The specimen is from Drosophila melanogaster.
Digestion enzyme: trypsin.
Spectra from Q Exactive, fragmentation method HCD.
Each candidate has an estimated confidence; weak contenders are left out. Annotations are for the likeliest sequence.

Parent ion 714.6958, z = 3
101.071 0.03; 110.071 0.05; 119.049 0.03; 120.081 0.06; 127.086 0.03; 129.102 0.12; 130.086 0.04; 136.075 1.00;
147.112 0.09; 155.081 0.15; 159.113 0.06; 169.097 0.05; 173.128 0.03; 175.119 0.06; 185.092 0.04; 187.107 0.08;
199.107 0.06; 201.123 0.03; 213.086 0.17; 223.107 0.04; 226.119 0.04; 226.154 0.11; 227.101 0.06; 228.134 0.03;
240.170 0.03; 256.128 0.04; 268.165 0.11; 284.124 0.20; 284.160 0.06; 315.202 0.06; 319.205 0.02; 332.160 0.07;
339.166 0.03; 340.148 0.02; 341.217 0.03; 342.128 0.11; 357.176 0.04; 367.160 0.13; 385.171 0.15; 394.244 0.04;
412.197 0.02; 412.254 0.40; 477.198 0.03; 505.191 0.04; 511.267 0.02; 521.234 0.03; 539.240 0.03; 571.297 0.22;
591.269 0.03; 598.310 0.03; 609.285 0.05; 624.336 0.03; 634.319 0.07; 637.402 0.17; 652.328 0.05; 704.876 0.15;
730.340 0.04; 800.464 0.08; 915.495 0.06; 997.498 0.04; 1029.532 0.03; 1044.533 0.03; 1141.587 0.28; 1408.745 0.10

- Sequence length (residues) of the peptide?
  It has 20 residues.

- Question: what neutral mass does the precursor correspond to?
  The value is 2141.066 Da, the product of (m/z − 1.00728) and 3.

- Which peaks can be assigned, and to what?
  127.086 [int. PG-CO] | 129.102 [y1-H2O] | 130.086 [y1-NH3] | 136.075 [imm Y] | 147.112 [y1] | 155.081 [int. PG] | 159.113 [a2] | 169.097 [b2-H2O] | 185.092 [int. PD-CO] | 187.107 [b2] | 199.107 [int. TP] | 201.123 [y2-NH3] | 213.086 [int. PD] | 226.154 [int. PK] | 227.101 [int. PE] | 256.128 [int. TPG] | 268.165 [int. PGL] | 284.124 [int. PDA] | 315.202 [y3] | 319.205 [y6++] | 332.160 [b3-H2O] | 342.128 [int. PED] | 385.171 [int. PDAT] | 394.244 [y4-H2O] | 412.254 [y4] | 505.191 [int. PEDY] | 571.297 [y10++] | 598.310 [y17+++] | 609.285 [int. PGLPED] | 637.402 [y6] | 704.876 [y13++] | 730.340 [int. PEDYPK] | 800.464 [y7] | 915.495 [y8] | 1044.533 [y9] | 1141.587 [y10] | 1408.745 [y13]

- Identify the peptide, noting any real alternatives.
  {"VSYPDATPGLPEDYPKPPAK": "secure"}